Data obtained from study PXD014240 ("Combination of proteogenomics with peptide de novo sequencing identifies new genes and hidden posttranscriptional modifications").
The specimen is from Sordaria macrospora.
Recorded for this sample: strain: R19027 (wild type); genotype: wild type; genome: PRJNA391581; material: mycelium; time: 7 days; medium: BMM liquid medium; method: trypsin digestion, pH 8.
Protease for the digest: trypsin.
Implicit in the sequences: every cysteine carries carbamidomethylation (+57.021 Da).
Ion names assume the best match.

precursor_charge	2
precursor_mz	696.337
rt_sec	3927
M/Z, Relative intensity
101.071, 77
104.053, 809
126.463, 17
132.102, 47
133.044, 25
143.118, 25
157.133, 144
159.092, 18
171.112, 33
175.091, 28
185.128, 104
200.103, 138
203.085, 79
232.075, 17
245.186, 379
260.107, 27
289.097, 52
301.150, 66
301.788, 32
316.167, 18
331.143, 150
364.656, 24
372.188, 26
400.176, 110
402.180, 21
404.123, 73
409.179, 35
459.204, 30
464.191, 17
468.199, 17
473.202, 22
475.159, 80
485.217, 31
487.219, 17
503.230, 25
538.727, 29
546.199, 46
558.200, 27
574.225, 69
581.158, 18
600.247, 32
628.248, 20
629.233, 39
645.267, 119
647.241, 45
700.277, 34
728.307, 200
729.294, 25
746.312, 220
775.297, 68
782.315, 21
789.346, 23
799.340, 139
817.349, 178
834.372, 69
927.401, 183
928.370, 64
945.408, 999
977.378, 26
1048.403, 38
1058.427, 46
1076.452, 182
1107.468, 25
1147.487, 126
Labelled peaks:
y1	132.102
y2	245.186
b7	746.312
b8	817.349
b9	945.408
b10	1076.452
b11	1147.487
b7-H2O	728.307
b8-H2O	799.340
b9-H2O	927.401
internal AL-CO	157.133
internal MA-CO	175.091
internal AL	185.128
internal AQ	200.103
internal MA	203.085
internal MQ	260.107
internal MAL	316.167
internal AQM	331.143
internal AQMA	402.180
immonium Q	101.071
immonium M	104.053
Possible identities:
- VNMQDASAQMALL [confident]
Formula: C57H98N16O20S2; Explained intensity: 72%; Cleavages seen: 6 of 12; Source protein: Aconitate hydratase, mitochondrial (SMACR_05601, A0A8S8ZDA9); Taxon: Sordaria macrospora; Neutral mass: 1390.659 Da